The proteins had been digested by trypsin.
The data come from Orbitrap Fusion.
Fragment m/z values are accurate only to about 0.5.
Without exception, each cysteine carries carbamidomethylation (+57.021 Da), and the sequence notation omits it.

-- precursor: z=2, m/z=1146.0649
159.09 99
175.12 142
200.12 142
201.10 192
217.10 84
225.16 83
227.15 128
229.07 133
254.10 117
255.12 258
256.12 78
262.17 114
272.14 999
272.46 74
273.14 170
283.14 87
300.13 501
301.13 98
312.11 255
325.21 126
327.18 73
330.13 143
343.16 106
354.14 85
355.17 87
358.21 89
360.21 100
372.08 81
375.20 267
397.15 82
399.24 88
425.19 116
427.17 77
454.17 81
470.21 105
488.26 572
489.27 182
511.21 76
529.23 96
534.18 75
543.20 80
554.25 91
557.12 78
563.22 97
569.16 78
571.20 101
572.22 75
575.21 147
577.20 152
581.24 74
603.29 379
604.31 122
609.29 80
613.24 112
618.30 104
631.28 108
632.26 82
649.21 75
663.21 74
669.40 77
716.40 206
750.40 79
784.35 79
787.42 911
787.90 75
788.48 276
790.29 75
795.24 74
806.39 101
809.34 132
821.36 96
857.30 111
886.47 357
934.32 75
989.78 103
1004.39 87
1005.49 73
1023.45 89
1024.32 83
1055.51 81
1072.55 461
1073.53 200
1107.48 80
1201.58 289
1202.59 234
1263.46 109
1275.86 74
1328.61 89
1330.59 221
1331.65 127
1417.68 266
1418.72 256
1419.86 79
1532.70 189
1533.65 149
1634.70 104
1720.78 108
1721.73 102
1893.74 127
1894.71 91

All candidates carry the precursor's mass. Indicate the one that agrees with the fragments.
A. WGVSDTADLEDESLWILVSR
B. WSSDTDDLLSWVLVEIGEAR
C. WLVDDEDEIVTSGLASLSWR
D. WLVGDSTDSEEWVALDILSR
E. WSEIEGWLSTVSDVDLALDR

(D)
Matched b and y ions: 7 for A, 4 for B, 5 for C, 17 for D and 2 for E.

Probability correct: 0.99
Annotated peaks:
- 175.12: y1
- 262.17: y2
- 375.20: y3
- 488.26: y4
- 603.29: y5
- 716.40: y6
- 787.42: y7
- 886.47: y8
- 1072.55: y9
- 1201.58: y10
- 1330.59: y11
- 1417.68: y12
- 1532.70: y13
- 1720.78: y15
- 300.13: b2
- 399.24: b3
- 571.20: b5
- 358.21: y3-NH3
- 470.21: y4-H2O
- 1055.51: y9-NH3
- 272.14: a2
- 543.20: a5
- 489.27: y4 iso1
- 604.31: y5 iso1
- 1073.53: y9 iso1
- 1202.59: y10 iso1
- 1331.65: y11 iso1
- 1418.72: y12 iso1
- 1533.65: y13 iso1
- 1721.73: y15 iso1